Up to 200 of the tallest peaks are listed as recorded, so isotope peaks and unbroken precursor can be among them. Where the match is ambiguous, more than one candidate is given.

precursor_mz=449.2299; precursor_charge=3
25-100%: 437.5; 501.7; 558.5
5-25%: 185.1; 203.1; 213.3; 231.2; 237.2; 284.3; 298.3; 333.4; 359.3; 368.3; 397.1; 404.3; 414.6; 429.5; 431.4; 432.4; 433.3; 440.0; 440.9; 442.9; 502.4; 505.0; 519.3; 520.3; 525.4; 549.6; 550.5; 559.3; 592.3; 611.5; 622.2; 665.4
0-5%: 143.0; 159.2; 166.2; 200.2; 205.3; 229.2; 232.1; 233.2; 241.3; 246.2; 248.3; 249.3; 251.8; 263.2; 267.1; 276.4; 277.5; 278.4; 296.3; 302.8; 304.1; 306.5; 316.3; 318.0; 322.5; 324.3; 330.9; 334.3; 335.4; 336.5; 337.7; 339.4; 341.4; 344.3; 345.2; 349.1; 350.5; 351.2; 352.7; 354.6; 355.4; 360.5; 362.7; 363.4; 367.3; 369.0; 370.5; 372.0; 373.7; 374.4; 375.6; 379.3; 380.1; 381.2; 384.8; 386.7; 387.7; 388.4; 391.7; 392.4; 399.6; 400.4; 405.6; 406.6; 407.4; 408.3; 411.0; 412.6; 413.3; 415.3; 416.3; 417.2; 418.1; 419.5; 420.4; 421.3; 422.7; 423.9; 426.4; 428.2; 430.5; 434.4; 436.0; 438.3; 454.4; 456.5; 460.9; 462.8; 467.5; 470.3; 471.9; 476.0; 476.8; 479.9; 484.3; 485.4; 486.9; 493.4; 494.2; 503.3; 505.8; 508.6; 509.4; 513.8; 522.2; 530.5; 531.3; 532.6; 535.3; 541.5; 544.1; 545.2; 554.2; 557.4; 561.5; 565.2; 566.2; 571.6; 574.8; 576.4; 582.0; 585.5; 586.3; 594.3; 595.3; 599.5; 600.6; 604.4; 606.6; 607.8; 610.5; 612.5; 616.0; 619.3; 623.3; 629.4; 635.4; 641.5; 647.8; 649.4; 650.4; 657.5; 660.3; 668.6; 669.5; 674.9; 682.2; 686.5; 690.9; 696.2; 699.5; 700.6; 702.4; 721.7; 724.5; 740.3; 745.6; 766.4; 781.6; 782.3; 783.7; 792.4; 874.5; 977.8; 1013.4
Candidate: DDIKINQDAWK (0.99)
Chemical formula: C59H92N16O20
Neutral mass: 1344.668 Da
Residues whose order the peaks leave open: K4-Q7, A9-K11
Fragment ions: 404.3 y3 +AWK, 519.3 y4 +D, 501.7 y8²⁺, 558.5 y9²⁺ +I, 231.2 b2 +DD, 549.6 y9-H2O²⁺

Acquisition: The study covers Bathymodiolus thermophilus and Bathymodiolus azoricus. The sample: material: gill tissue. Proteolysis was carried out with trypsin. MS2 resolution: low (0.5 m/z tolerance).